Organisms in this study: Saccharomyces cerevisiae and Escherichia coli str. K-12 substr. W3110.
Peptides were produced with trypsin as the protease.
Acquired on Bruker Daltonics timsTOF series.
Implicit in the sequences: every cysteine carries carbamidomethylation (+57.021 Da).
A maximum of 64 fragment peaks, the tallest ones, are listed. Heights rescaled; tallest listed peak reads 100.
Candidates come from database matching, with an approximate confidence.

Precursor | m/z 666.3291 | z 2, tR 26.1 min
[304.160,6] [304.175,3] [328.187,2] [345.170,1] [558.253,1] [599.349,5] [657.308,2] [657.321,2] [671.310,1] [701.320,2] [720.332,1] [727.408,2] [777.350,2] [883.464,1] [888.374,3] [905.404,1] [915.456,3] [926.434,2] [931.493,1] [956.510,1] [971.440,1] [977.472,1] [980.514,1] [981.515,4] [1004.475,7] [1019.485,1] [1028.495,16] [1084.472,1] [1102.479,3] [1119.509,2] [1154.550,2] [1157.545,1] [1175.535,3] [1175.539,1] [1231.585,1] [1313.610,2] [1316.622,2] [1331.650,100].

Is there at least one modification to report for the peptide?
No.

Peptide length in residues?
The peptide is 11 residues long.

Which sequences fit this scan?
VIDVSENRDER [confident, 99%]

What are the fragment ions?
parent at 1331.65, b9 at 1028.50, y8 at 1004.48, y2 at 304.16, y9-NH3 at 1102.48, y7-NH3 at 888.37, b3 at 328.19, parent-H2O^2 at 657.32, y9 at 1119.51, y7 at 905.40, b10 at 1157.55, y5^2 at 345.17

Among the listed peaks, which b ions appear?
b3, b9 and b10.

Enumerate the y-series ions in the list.
y2, y5, y7, y8 and y9.

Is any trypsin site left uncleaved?
Uncut after R8; total 1.

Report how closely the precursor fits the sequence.
The expected m/z is 666.3311, making the error -3.0 ppm.